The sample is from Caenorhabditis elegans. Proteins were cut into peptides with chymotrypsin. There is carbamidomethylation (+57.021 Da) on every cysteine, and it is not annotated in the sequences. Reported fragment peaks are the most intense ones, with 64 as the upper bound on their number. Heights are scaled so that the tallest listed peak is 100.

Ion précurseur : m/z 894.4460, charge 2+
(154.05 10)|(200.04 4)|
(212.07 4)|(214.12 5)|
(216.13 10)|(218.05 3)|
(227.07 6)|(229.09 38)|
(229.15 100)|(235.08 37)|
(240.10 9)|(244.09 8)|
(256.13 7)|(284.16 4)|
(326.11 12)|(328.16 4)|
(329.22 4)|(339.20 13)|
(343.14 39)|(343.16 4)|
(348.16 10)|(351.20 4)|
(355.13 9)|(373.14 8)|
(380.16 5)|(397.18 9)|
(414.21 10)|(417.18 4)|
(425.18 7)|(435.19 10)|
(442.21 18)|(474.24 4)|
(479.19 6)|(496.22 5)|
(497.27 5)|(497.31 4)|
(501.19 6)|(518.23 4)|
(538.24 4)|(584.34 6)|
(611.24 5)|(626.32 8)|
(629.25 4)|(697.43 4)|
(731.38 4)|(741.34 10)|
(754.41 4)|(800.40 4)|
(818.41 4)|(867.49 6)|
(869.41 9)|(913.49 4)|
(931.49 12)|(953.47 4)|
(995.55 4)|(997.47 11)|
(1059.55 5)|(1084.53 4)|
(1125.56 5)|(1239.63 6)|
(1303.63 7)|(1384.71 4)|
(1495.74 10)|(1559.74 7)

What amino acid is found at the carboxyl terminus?
Leucine or isoleucine, symbol L/I.

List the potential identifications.
SM[Oxidation]ISKPASIQEDQQPL
Probability: 0.99
Next best: nothing close

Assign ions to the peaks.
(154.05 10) [n/a]|(200.04 4) [n/a]|
(212.07 4) [n/a]|(214.12 5) [n/a]|
(216.13 10) [n/a]|(218.05 3) [n/a]|
(227.07 6) [n/a]|(229.09 38) [n/a]|
(229.15 100) [y2]|(235.08 37) [b2]|
(240.10 9) [n/a]|(244.09 8) [n/a]|
(256.13 7) [internal PAS]|(284.16 4) [b3-64]|
(326.11 12) [n/a]|(328.16 4) [n/a]|
(329.22 4) [internal ISK]|(339.20 13) [y3-18]|
(343.14 39) [n/a]|(343.16 4) [n/a]|
(348.16 10) [b3]|(351.20 4) [n/a]|
(355.13 9) [internal QED-18]|(373.14 8) [internal QED]|
(380.16 5) [n/a]|(397.18 9) [n/a]|
(414.21 10) [n/a]|(417.18 4) [b4-18]|
(425.18 7) [n/a]|(435.19 10) [b4]|
(442.21 18) [n/a]|(474.24 4) [n/a]|
(479.19 6) [n/a]|(496.22 5) [n/a]|
(497.27 5) [internal PASIQ]|(497.31 4) [n/a]|
(501.19 6) [internal QEDQ]|(518.23 4) [n/a]|
(538.24 4) [n/a]|(584.34 6) [n/a]|
(611.24 5) [n/a]|(626.32 8) [internal PASIQE]|
(629.25 4) [n/a]|(697.43 4) [n/a]|
(731.38 4) [b7]|(741.34 10) [n/a]|
(754.41 4) [b8-64]|(800.40 4) [b8-18]|
(818.41 4) [b8]|(867.49 6) [b9-64]|
(869.41 9) [n/a]|(913.49 4) [b9-18]|
(931.49 12) [b9]|(953.47 4) [y8-17]|
(995.55 4) [b10-64]|(997.47 11) [n/a]|
(1059.55 5) [b10]|(1084.53 4) [n/a]|
(1125.56 5) [n/a]|(1239.63 6) [b12-64]|
(1303.63 7) [b12]|(1384.71 4) [n/a]|
(1495.74 10) [b14-64]|(1559.74 7) [b14]